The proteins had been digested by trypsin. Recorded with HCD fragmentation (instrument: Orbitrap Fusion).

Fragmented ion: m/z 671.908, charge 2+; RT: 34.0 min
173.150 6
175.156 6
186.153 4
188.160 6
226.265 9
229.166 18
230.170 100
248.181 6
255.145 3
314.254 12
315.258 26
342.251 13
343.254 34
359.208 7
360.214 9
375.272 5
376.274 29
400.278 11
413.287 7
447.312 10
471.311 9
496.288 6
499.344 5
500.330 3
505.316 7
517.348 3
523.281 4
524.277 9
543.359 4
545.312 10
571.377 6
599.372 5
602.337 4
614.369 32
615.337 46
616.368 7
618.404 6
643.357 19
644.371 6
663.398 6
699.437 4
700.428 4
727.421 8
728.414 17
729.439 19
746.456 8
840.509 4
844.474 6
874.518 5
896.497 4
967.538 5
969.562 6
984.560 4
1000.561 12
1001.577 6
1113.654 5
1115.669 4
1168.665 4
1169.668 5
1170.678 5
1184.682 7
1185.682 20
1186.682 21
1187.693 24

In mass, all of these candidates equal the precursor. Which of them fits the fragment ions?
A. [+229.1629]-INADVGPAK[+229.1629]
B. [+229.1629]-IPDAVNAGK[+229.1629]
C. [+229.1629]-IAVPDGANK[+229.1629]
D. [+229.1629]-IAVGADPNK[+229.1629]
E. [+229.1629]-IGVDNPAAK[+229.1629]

[+229.1629]-IGVDNPAAK[+229.1629], listed as E. For the b and y ions, the match counts are 7 for A, 4 for B, 4 for C, 4 for D and 12 for E.

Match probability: 0.99
Peak assignments:
230.17 → intact tag
315.26 → a1
343.25 → b1
376.27 → y1
400.28 → b2
447.31 → y2
499.34 → b3
614.37 → b4
663.40 → prec-17^2+
728.41 → b5
729.44 → y5
844.47 → y6
896.50 → b7
967.54 → b8
1000.56 → y8